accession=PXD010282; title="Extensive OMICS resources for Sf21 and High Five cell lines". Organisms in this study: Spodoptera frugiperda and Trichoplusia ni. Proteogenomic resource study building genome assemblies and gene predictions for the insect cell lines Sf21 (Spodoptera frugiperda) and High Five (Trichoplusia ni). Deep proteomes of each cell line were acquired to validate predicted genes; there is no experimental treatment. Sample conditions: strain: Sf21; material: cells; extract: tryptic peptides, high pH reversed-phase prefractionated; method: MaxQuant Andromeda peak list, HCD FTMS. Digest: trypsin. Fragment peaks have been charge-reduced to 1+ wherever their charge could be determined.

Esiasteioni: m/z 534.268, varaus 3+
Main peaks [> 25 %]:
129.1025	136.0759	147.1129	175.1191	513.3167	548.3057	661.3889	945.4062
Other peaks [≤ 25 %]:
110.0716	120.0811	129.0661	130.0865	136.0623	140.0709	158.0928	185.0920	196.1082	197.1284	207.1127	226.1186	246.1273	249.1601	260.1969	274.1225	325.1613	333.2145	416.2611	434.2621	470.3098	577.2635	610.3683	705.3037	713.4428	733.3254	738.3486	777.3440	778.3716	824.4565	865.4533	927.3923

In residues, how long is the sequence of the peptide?
The peptide has 14 residues.

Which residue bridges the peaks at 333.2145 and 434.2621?
Spacing 101.0476 -> threonine (T), residue mass 101.0477.

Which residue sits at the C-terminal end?
Residue: lysine (K).

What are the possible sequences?
1. M(ox)KETAEAYLNTSVK (confident)

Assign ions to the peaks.
147.1129 = y1, 333.2145 = y3, 434.2621 = y4, 548.3057 = y5, 661.3889 = y6, 824.4565 = y7, 577.2635 = b5, 777.3440 = b7, 129.1025 = y1-H2O, 130.0865 = y1-NH3, 136.0759 = imm. Y